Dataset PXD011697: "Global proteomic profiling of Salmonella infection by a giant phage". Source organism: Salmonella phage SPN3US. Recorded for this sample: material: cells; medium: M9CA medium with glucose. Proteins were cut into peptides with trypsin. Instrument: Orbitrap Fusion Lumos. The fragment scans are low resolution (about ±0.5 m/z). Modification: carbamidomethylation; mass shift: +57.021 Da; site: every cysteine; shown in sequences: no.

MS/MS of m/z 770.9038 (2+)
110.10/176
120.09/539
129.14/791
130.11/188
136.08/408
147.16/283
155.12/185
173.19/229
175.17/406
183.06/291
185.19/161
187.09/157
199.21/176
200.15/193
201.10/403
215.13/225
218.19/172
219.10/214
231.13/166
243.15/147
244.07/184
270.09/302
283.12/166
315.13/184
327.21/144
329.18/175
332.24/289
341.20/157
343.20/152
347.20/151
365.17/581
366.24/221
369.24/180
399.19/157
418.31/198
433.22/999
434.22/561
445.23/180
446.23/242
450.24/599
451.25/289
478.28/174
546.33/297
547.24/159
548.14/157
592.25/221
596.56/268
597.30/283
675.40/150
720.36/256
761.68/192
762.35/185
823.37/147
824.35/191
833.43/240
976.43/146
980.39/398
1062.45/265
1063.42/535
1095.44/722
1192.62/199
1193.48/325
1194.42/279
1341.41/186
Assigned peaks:
F immonium 120.09
y1 175.17
b2-NH3 183.06
b2 200.15
b3-H2O 329.18
b3 347.20
a4 418.31
b4 446.23
y4 478.28
y5 592.25
y6 720.36
precursor-H2O++ 761.68
y7 833.43
y8 980.39
b9 1063.42
y9 1095.44
y11 1341.41
Rank 1: KAFVDFLQNTAMR (99%)
Modified residues: none | Chemical formula: C69H109N19O19S | Monoisotopic mass: 1539.7868 Da | Error: +4.1 ppm | Bonds covered: 9 of 12 | Precursor neutral mass: 1539.793 Da